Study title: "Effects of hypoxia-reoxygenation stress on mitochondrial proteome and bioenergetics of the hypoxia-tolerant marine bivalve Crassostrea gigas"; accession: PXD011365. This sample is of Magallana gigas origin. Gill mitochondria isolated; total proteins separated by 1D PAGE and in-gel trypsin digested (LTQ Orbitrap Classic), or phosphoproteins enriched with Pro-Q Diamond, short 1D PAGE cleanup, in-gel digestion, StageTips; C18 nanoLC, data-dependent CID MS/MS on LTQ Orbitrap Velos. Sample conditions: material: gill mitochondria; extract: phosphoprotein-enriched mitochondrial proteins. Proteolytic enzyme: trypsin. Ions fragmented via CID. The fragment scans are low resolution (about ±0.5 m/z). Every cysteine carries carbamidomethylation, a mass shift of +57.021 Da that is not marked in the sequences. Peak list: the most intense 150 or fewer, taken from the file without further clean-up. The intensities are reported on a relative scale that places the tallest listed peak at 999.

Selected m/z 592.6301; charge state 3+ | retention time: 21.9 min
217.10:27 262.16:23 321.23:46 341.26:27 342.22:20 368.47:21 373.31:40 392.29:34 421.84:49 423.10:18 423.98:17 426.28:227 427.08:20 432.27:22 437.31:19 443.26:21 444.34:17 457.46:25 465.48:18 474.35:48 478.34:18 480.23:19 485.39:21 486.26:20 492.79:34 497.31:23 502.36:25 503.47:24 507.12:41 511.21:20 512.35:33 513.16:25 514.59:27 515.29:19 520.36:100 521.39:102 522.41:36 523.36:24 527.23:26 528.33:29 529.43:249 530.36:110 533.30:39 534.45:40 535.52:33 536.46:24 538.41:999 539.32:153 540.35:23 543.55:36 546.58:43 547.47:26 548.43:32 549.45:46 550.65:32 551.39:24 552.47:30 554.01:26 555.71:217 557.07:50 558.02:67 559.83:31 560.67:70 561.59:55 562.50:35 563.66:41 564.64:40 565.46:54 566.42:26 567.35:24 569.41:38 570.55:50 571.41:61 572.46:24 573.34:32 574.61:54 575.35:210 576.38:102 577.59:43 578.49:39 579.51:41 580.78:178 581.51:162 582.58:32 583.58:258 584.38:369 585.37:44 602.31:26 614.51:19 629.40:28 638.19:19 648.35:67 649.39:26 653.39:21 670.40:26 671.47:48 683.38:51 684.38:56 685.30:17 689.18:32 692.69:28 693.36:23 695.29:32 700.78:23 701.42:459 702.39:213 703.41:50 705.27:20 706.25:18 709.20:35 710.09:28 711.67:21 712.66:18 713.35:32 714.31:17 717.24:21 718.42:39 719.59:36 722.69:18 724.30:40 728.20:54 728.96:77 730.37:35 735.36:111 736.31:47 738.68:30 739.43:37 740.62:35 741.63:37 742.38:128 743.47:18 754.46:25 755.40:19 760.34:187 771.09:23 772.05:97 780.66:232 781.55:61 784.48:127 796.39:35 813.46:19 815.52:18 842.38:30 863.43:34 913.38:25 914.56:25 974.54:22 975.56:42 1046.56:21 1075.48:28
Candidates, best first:
* SEGKVTVPDQSQQASSK | 98%
Modified residues: none; Intensity explained: 38%; Bond coverage: 10 of 16; Precursor neutral mass: 1774.868 Da; Order not fixed by the main ion series: S1-E2, G3-T6, P8-D9, S16-K17
What each peak is: 321.23 (y3), 392.29 (y4), 520.36 (y5), 521.39 (b10++), 529.43 (y10-H2O++), 538.41 (y10++), 555.71 (b11-H2O++), 584.38 (b6-H2O), 602.31 (b6), 648.35 (y6), 649.39 (y6 isotope), 701.42 (b7), 702.39 (b7 isotope), 735.36 (y7), 736.31 (y7 isotope), 772.05 (b15++), 780.66 (y15++), 863.43 (y8), 1075.48 (y10)